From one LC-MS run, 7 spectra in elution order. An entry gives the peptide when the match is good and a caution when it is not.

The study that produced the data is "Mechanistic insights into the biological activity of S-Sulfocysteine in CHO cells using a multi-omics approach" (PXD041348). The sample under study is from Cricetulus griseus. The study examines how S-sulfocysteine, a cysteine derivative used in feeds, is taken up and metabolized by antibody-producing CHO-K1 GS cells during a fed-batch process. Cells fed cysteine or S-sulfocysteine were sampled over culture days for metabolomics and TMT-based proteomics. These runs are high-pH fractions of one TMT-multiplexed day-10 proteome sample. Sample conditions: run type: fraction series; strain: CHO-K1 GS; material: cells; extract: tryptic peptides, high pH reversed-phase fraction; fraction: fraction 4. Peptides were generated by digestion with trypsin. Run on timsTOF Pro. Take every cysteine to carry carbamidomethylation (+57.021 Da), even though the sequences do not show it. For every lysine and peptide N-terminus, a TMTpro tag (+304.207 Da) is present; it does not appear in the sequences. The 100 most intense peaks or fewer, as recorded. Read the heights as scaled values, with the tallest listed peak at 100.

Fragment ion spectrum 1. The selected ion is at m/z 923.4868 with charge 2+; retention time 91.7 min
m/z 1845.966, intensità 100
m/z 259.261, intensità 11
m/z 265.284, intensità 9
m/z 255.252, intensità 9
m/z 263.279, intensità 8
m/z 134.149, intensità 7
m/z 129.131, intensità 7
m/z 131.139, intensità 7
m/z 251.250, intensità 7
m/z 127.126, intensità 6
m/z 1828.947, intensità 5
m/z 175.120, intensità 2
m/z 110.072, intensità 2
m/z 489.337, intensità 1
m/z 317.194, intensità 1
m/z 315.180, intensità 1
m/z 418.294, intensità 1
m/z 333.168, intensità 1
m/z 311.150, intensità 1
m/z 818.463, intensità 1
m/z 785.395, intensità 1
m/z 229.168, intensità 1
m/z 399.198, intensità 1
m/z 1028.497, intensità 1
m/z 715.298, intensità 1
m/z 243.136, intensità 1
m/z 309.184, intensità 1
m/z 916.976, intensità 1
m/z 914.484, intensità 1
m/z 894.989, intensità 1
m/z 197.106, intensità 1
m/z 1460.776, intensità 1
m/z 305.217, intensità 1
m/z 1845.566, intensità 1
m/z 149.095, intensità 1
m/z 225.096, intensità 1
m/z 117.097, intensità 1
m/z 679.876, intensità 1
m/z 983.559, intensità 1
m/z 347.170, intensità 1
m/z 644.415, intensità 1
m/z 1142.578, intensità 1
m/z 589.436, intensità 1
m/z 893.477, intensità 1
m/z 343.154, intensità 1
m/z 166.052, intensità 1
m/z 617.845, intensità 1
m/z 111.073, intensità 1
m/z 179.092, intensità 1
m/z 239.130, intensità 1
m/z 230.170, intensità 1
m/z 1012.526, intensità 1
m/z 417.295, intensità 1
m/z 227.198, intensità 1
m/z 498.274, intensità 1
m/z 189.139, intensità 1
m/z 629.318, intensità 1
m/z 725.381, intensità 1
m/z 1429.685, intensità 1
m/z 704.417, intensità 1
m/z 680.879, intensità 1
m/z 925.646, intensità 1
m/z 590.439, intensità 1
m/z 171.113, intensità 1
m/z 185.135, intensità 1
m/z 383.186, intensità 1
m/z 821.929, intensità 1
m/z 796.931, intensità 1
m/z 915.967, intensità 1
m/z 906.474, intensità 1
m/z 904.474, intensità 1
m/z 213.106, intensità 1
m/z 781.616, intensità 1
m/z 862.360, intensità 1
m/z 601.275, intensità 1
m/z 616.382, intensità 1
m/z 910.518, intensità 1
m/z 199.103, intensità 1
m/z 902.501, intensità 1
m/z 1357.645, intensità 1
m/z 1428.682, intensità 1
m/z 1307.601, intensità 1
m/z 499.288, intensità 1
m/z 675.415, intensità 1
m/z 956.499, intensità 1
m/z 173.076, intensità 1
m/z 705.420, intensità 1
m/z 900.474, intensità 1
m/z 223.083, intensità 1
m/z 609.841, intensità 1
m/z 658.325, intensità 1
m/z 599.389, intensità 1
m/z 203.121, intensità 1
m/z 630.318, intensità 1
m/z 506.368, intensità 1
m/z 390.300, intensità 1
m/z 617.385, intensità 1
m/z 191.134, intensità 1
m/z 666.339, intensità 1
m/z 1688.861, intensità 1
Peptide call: LAQSNGWGVMVSHR (prob. 60%)
Observed mass: 1844.959 Da
Peak labels: {"110.07": "imm(H)", "127.13": "tag reporter", "129.13": "tag reporter", "131.14": "tag reporter", "134.15": "tag reporter", "175.12": "y1", "305.22": "intact tag", "390.30": "a1", "418.29": "b1", "489.34": "b2", "498.27": "y4", "599.39": "b3-H2O", "629.32": "y5", "630.32": "y5+i", "704.42": "b4", "705.42": "b4+i", "785.40": "y7", "818.46": "b5", "914.48": "precursor-H2O²⁺", "1028.50": "y9", "1357.65": "y12", "1428.68": "y13", "1429.69": "y13+i", "1845.97": "precursor"}

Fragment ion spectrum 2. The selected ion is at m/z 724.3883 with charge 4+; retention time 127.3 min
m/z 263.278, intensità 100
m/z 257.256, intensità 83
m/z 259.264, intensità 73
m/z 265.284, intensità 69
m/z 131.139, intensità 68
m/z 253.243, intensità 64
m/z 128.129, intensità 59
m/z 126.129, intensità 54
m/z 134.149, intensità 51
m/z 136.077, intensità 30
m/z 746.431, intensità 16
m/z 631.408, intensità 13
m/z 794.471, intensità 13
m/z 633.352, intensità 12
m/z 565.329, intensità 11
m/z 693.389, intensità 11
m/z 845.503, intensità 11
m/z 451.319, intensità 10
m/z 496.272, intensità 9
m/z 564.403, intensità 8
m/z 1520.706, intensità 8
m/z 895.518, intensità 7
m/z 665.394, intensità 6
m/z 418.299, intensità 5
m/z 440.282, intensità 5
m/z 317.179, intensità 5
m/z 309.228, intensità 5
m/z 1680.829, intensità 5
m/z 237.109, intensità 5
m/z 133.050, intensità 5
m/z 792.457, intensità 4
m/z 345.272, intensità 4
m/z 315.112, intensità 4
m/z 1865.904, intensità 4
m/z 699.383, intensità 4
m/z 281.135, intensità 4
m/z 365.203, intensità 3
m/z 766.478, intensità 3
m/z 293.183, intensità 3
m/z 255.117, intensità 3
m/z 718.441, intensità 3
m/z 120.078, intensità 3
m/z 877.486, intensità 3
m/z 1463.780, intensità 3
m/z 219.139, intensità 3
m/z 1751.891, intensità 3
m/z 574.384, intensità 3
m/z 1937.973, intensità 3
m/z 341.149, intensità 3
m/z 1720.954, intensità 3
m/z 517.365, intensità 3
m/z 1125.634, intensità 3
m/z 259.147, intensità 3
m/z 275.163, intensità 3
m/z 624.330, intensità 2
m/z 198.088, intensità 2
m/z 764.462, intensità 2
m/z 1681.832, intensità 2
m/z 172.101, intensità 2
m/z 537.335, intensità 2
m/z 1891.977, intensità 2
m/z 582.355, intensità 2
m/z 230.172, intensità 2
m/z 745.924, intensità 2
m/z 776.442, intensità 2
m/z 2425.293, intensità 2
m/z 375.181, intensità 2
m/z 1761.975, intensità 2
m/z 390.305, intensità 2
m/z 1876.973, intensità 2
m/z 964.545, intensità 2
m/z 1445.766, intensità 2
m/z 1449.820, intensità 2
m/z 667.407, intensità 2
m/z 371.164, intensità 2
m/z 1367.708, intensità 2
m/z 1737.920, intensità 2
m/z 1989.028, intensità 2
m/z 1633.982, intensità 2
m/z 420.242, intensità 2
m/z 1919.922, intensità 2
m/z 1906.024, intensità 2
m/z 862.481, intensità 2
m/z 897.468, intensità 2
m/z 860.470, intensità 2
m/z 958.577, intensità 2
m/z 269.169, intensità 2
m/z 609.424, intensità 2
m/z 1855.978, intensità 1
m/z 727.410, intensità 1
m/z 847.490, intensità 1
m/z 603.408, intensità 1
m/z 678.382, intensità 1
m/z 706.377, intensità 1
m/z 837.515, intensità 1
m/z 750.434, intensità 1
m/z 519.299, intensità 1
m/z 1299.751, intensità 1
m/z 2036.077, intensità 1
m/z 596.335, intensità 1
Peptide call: DVGGIVLANACGPCIGQWDRK (prob. 90%)
Modified residues: only the fixed ones | From protein: Aconitate hydratase, mitochondrial (Aco2, A0A8C2QP39) | Observed mass: 2893.524 Da
Peak labels: {"126.13": "tag reporter", "128.13": "tag reporter", "131.14": "tag reporter", "134.15": "tag reporter", "365.20": "y6³⁺", "420.24": "b1", "451.32": "y1", "519.30": "b2", "633.35": "b4", "718.44": "a5", "746.43": "b5", "845.50": "b6", "958.58": "b7", "1445.77": "y9-H2O", "1463.78": "y9", "1680.83": "y11", "1681.83": "y11+i", "1751.89": "y12", "1865.90": "y13", "1919.92": "y14-NH3"}

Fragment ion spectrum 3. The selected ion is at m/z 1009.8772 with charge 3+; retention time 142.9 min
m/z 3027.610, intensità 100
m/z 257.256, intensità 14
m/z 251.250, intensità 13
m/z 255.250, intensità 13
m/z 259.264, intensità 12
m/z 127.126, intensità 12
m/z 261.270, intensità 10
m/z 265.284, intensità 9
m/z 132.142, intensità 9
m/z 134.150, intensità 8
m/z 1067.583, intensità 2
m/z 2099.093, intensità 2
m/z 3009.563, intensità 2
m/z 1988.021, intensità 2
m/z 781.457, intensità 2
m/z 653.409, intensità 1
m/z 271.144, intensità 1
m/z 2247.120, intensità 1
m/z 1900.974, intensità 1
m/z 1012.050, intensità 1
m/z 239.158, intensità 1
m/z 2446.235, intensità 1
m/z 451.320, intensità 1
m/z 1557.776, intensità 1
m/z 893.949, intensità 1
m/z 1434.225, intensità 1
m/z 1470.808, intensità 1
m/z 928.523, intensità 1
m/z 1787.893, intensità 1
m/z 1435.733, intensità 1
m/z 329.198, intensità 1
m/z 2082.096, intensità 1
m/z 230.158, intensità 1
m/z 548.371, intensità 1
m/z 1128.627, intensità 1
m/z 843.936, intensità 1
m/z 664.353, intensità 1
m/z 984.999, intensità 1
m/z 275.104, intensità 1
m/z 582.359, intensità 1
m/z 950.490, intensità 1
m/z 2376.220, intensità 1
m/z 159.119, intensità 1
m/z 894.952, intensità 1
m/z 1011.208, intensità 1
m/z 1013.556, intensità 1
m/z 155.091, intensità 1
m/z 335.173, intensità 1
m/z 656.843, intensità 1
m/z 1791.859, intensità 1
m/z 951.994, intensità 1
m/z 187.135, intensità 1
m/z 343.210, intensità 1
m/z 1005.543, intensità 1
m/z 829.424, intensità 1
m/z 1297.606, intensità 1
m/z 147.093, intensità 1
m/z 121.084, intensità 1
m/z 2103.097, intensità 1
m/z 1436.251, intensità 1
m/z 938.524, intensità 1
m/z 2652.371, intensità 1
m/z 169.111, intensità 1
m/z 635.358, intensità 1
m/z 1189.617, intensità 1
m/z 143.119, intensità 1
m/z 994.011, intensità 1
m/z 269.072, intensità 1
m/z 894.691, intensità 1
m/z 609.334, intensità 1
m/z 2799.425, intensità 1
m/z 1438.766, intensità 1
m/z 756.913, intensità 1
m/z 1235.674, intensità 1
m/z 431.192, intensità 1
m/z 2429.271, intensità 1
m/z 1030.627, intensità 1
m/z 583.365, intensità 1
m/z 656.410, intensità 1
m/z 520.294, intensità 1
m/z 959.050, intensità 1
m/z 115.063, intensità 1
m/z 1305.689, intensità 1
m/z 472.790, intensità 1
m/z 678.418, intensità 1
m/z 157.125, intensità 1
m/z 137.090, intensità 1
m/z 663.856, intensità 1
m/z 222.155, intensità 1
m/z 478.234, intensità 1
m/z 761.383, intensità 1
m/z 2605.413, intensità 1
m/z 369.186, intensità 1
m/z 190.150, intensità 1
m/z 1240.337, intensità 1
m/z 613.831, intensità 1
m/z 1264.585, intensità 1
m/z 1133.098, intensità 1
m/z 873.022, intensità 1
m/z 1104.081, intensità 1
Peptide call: AVTGYRDPYTEQTISLFQAMK (prob. 60%)
Observed mass: 3026.610 Da
Peak labels: {"127.13": "tag reporter", "132.14": "tag reporter", "134.15": "tag reporter", "451.32": "y1", "548.37": "a3", "582.36": "y2", "583.37": "y2+i", "653.41": "y3", "664.35": "b9²⁺", "781.46": "y4", "893.95": "b13²⁺", "928.52": "y5", "950.49": "b14²⁺", "985.00": "b15-H2O²⁺", "994.01": "b15²⁺", "1067.58": "b7", "1128.63": "y7", "1189.62": "y17-NH3²⁺", "1470.81": "y10", "1557.78": "b11", "2082.10": "b16-H2O", "2247.12": "b17", "2429.27": "b19-NH3", "2446.24": "b19", "2652.37": "y20", "3027.61": "precursor"}

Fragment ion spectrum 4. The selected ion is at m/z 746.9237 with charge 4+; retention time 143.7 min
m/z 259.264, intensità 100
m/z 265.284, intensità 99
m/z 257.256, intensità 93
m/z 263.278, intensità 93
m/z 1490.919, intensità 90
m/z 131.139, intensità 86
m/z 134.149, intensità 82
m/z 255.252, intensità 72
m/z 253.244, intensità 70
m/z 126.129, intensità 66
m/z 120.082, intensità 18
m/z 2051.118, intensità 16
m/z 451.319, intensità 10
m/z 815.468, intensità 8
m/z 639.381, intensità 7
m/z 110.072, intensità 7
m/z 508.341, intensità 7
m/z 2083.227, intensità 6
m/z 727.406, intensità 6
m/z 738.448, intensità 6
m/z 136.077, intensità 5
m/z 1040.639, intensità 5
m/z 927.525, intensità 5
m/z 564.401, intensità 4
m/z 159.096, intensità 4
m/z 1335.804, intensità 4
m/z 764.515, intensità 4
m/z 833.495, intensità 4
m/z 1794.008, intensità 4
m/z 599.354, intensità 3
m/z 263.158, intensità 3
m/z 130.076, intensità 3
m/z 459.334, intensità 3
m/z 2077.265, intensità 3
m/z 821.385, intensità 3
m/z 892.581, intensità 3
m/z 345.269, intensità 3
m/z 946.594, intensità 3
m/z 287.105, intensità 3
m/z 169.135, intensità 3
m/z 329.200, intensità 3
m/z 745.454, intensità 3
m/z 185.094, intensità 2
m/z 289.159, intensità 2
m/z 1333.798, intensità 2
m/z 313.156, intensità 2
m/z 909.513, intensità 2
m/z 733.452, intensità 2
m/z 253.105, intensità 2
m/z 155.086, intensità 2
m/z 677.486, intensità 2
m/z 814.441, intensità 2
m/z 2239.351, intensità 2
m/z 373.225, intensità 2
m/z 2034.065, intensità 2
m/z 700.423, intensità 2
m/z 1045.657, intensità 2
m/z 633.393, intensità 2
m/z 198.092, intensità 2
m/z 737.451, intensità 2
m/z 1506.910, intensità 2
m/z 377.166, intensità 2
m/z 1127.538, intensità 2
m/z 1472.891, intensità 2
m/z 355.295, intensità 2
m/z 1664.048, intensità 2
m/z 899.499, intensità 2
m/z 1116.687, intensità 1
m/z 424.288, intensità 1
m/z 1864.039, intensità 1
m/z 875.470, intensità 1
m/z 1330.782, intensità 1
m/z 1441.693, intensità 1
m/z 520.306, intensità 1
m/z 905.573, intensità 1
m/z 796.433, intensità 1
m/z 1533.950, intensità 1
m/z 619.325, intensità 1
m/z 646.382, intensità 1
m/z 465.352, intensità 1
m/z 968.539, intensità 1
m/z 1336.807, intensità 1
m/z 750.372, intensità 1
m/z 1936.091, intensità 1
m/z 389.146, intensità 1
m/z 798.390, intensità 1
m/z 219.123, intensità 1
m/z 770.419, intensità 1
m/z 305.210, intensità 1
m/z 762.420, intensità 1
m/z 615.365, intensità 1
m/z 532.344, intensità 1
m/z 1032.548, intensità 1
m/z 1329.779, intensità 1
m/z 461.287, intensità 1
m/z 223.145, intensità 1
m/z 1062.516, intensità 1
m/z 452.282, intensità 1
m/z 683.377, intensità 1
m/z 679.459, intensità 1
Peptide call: NITLSLVANPSHLEAADPVVMGK (prob. 90%)
Modified residues: only the fixed ones | Observed mass: 2983.666 Da
Peak labels: {"110.07": "imm(H)", "126.13": "tag reporter", "131.14": "tag reporter", "134.15": "tag reporter", "451.32": "y1", "508.34": "y2", "532.34": "b2", "633.39": "b3", "639.38": "y3", "738.45": "y4", "833.50": "b5", "946.59": "b6", "968.54": "b16²⁺", "1045.66": "b7", "1116.69": "b8", "1794.01": "b14", "1936.09": "b16", "2034.07": "b17-NH3", "2051.12": "b17"}
Another precursor seems to contribute: FFQSLLK, charge 2, m/z 745.97; its peaks: y2 564.40, b2 599.35, y3 677.49, b3 727.41, y4 764.52, b4 814.44, y5 892.58, b5 927.53

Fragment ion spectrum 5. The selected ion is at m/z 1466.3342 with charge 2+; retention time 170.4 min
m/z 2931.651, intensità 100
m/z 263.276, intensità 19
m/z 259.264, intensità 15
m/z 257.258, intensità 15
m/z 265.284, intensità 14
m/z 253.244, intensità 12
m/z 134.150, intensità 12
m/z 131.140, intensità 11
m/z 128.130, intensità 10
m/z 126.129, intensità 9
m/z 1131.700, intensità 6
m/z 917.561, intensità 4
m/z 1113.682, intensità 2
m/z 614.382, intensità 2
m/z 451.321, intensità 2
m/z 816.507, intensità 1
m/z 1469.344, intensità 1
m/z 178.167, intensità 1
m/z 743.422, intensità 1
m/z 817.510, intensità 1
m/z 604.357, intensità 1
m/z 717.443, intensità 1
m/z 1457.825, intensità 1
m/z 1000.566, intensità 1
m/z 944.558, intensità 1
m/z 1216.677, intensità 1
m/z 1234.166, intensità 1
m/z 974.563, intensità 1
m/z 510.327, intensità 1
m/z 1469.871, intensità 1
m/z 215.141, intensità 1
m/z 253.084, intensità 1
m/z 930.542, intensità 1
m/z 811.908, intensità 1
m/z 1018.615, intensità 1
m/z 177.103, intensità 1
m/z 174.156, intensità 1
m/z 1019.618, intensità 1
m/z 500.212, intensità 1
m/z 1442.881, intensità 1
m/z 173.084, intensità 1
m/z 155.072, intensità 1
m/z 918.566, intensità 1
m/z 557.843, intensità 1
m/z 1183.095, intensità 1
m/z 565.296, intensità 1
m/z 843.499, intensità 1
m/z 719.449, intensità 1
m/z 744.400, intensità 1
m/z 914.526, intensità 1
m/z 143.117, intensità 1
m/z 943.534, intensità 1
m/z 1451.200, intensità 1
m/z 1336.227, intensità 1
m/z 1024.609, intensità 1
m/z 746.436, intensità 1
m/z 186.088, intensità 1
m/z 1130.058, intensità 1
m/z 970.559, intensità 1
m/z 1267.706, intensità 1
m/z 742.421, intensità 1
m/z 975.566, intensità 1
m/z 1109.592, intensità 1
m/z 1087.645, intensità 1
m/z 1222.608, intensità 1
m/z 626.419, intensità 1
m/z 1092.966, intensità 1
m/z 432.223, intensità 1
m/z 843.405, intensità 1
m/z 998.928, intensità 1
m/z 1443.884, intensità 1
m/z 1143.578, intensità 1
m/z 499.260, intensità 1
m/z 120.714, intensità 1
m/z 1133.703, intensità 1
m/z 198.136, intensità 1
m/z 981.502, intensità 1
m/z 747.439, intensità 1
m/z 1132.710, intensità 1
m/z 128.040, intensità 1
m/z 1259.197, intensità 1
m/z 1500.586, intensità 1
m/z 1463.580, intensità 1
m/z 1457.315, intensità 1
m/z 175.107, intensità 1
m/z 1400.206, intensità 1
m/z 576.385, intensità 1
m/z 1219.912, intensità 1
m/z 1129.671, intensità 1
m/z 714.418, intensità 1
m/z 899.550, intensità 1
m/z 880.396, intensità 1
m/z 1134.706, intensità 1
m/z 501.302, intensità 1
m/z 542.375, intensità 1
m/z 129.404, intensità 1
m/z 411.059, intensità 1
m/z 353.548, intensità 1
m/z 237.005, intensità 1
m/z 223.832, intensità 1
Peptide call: LGEIVTTIPTIGFNVETVEYK (prob. 90%)
Modified residues: only the fixed ones | Observed mass: 2930.654 Da
Peak labels: {"126.13": "tag reporter", "128.13": "tag reporter", "131.14": "tag reporter", "134.15": "tag reporter", "451.32": "y1", "604.36": "b3", "614.38": "y2", "717.44": "b4", "743.42": "y3", "816.51": "b5", "817.51": "b5+i", "899.55": "b6-H2O", "917.56": "b6", "918.57": "b6+i", "943.53": "y5", "1018.62": "b7", "1019.62": "b7+i", "1113.68": "b8-H2O", "1131.70": "b8", "1132.71": "b8+i", "1267.71": "y8-H2O", "1442.88": "b11", "1443.88": "b11+i", "1457.32": "precursor-H2O²⁺", "1457.83": "precursor-NH3²⁺", "2931.65": "precursor"}

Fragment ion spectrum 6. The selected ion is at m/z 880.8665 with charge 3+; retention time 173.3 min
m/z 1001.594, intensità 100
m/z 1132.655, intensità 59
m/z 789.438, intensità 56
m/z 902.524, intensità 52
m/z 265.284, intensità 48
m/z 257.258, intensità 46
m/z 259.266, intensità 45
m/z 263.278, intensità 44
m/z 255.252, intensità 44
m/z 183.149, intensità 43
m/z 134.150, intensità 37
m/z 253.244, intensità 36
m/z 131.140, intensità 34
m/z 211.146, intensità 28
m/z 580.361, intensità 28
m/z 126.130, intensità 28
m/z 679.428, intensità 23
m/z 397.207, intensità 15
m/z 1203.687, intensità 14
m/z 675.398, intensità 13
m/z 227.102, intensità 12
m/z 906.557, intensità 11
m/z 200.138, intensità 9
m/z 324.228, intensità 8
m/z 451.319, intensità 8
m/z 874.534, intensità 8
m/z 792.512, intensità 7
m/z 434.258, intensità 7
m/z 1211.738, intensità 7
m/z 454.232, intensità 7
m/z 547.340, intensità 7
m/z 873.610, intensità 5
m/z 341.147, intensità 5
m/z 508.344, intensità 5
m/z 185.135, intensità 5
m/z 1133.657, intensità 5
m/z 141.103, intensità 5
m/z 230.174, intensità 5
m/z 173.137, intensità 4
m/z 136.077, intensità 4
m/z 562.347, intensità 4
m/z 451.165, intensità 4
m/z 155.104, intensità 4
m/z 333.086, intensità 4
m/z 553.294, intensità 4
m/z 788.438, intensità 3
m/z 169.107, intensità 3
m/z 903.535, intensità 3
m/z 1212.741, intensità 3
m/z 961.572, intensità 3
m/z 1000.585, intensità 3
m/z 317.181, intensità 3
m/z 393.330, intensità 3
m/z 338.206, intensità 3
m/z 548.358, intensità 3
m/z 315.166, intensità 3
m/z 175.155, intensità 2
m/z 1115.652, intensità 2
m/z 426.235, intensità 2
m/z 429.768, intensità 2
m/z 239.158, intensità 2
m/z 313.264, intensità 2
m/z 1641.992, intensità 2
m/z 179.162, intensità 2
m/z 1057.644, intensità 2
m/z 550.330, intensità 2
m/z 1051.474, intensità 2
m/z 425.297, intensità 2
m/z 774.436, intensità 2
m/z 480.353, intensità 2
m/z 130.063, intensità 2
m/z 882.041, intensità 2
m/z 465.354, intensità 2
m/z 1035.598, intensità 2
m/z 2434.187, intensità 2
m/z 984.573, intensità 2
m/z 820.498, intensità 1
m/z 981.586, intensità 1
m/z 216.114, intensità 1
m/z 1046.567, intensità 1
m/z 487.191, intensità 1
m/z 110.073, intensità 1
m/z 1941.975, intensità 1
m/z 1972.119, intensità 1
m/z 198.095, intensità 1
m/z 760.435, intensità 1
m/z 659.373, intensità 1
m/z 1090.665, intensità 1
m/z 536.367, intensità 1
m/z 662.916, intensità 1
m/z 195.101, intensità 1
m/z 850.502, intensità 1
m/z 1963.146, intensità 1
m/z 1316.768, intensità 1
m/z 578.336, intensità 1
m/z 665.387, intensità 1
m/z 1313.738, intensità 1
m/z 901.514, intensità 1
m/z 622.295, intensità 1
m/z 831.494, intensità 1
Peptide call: ELQNLVPLLLAPENLVEK (prob. 99%)
Modified residues: only the fixed ones | Observed mass: 2639.578 Da
Peak labels: {"126.13": "tag reporter", "131.14": "tag reporter", "134.15": "tag reporter", "227.10": "int PE", "324.23": "int PLL", "341.15": "int PEN", "434.26": "b1", "451.32": "y1", "454.23": "int PENL", "547.34": "b2", "553.29": "int PENLV", "562.35": "y2-H2O", "580.36": "y2", "675.40": "b3", "679.43": "y3", "789.44": "b4", "792.51": "y4", "820.50": "y12²⁺", "874.53": "a5", "902.52": "b5", "903.54": "b5+i", "906.56": "y5", "984.57": "b6-NH3", "1001.59": "b6", "1035.60": "y6", "1132.66": "y7", "1133.66": "y7+i", "1203.69": "y8", "1211.74": "b8", "1212.74": "b8+i", "1316.77": "y9"}

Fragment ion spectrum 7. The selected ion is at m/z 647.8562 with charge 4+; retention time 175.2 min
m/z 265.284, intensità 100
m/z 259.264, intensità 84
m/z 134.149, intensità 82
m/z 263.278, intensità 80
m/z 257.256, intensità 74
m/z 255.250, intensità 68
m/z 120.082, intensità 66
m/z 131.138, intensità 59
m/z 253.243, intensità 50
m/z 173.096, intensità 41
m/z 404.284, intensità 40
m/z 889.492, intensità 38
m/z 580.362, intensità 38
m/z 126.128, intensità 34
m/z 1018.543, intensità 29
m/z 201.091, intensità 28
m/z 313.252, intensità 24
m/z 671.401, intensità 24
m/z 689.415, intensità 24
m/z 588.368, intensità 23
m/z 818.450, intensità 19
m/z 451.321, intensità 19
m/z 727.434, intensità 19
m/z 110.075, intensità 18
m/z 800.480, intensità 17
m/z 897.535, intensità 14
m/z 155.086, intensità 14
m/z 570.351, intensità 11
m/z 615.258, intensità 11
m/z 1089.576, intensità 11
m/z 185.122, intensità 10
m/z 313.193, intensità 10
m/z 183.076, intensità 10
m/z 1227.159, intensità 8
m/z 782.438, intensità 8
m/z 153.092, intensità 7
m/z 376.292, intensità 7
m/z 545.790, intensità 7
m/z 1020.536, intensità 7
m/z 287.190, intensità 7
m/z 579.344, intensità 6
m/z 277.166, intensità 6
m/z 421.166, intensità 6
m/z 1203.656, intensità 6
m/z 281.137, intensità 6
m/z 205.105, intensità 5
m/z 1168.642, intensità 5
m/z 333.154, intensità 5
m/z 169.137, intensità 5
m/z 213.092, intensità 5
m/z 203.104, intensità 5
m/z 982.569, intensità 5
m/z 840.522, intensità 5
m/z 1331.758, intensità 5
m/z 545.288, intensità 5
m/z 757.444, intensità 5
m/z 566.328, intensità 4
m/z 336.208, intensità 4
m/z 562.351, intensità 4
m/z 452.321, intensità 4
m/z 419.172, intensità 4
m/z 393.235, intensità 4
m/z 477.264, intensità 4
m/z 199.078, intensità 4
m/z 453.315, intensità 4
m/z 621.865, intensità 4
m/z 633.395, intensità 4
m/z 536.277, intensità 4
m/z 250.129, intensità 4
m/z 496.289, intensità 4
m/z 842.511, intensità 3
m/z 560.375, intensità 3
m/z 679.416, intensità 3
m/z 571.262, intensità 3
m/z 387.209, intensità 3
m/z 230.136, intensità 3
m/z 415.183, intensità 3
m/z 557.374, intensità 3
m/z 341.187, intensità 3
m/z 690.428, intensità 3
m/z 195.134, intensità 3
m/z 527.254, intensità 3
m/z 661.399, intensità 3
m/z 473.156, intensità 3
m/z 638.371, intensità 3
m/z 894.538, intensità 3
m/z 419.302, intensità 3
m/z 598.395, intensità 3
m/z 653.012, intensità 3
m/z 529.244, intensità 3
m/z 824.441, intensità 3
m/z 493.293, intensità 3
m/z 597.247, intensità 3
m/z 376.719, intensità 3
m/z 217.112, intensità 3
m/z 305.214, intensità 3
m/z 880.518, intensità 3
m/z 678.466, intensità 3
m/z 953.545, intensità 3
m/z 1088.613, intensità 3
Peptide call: VPSTEAEALASSLMGLFEK (prob. 99%)
Modified residues: only the fixed ones | Observed mass: 2587.396 Da
Peak labels: {"120.08": "imm(F)", "126.13": "tag reporter", "131.14": "tag reporter", "134.15": "tag reporter", "305.21": "intact tag", "376.29": "a1", "404.28": "b1", "415.18": "int PSTE", "451.32": "y1", "452.32": "y1+i", "560.38": "a3", "562.35": "y2-H2O", "570.35": "b3-H2O", "580.36": "y2", "588.37": "b3", "615.26": "int PSTEAE", "671.40": "b4-H2O", "689.42": "b4", "727.43": "y3", "818.45": "b5", "840.52": "y4", "880.52": "y5-NH3", "889.49": "b6", "897.54": "y5", "1018.54": "b7", "1089.58": "b8"}